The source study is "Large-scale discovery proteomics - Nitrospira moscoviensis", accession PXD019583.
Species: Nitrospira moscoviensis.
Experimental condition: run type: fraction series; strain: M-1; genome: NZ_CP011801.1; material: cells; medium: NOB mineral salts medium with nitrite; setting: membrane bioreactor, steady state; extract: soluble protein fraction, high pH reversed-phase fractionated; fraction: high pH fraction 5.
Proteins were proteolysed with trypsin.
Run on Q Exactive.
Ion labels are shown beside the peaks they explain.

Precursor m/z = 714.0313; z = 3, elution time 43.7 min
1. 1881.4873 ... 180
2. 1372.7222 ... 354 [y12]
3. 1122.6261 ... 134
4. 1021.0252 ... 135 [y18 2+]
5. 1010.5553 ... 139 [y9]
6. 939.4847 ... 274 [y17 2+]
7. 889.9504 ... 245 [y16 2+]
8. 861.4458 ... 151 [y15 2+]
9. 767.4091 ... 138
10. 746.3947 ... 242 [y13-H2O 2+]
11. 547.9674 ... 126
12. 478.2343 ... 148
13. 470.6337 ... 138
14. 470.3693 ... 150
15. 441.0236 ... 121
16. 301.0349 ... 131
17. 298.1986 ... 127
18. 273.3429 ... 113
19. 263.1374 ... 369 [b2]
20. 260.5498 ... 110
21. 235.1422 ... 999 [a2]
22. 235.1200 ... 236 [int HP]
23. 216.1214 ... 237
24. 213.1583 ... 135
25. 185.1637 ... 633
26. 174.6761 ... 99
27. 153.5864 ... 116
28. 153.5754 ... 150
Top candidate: VYVGPDHPHQAQRPEPISL (0.90)
Modified residues: none
Elemental formula: C96H146N28O28
Theoretical neutral mass: 2139.0861 Da
Bond coverage: 6 of 18
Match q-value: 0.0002
Source protein: Large ribosomal subunit protein uL13 (rplM, A0A0K2GC42)
Protein positions: 124-142
Organism: Nitrospira moscoviensis
Neutral mass: 2139.072 Da
Residues the ladder does not order: P5-H7, P8-Q10, A11-L19